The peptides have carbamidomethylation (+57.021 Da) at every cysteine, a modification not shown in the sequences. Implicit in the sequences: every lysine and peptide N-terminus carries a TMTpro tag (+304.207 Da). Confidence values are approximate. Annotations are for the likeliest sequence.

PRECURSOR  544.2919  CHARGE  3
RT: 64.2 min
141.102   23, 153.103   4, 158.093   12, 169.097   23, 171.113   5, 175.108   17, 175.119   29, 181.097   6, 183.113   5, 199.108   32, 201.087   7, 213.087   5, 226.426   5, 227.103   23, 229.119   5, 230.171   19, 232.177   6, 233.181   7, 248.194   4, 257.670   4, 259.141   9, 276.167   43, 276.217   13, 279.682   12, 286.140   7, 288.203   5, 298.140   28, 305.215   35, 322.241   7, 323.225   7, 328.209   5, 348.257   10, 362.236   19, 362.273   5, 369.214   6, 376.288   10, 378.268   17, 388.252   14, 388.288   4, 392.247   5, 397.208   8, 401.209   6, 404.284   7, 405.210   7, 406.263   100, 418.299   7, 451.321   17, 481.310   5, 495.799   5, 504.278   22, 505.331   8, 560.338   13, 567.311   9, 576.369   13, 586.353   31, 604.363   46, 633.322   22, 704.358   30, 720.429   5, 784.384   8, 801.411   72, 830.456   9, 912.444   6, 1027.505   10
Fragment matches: 175.119 = y1 +R | 276.167 = y2 +T | 405.210 = y3 +E | 504.278 = y4 +V | 633.322 = y5 +E | 704.358 = y6 +A | 801.411 = y7 +P | 401.209 = y7 2+ | 1027.505 = y9 +PE | 406.263 = b1 +T | 604.363 = b3 +PT | 830.456 = b5 +PE | 158.093 = y1-NH3 | 259.141 = y2-NH3 | 784.384 = y7-NH3 | 912.444 = y8-H2O | 586.353 = b3-H2O | 378.268 = a1 | 576.369 = a3 | 141.102 = internal-PA-CO | 169.097 = internal-PA | 171.113 = internal-PT-CO | 181.097 = internal-PT-H2O | 199.108 = internal-PT | 201.087 = internal-AE | 227.103 = internal-PE | 229.119 = internal-EV | 298.140 = internal-EPA | 397.208 = internal-PAEV | 305.215 = whole tag
Putative peptide: TPTPEPAEVETR
Match confidence: near certain
Monoisotopic mass: 1629.8535 Da
Error: +0.3 ppm
Backbone bonds with an ion: 9 of 11
Protein: Nuclear receptor-binding protein (Nrbp1, A0A8I6GAD6)
Protein positions: 469-480
Measured neutral mass: 1629.854 Da

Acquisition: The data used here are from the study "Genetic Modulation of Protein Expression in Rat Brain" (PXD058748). Taxonomy: Rattus norvegicus. Sample details: material: whole brain. Digestion enzyme: trypsin. Acquisition details: instrument Orbitrap Fusion, fragmentation HCD.